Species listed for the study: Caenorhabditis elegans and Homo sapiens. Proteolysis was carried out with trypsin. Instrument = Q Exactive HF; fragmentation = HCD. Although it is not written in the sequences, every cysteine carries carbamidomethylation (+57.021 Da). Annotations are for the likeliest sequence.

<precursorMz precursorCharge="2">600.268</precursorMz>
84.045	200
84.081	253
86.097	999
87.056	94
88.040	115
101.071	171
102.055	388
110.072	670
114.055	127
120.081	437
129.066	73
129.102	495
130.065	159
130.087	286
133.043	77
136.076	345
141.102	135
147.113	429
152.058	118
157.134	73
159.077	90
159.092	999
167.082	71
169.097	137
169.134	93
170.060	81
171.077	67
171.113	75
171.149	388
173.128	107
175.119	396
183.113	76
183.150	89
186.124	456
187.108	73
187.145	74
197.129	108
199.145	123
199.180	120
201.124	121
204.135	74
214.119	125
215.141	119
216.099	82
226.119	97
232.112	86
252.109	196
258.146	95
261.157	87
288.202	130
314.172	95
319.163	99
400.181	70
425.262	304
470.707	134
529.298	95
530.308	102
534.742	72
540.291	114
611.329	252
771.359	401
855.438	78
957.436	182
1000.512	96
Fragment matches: 84.045 is E-H2O immonium | 86.097 is L/I immonium | 88.040 is D immonium | 102.055 is E immonium | 110.072 is H immonium | 114.055 is b1 | 133.043 is C(cam) immonium | 159.092 is W immonium | 175.119 is y1 | 288.202 is y2 | 425.262 is y3 | 470.707 is y7-NH3^2 | 534.742 is y8-H2O^2 | 540.291 is y4 | 611.329 is y5 | 771.359 is y6 | 957.436 is y7
Best hit: [Acetyl]-AEWCADHLR (very strong, 99%)
Chemical formula: C51H74N16O16S; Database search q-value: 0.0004; Residues whose order the peaks leave open: none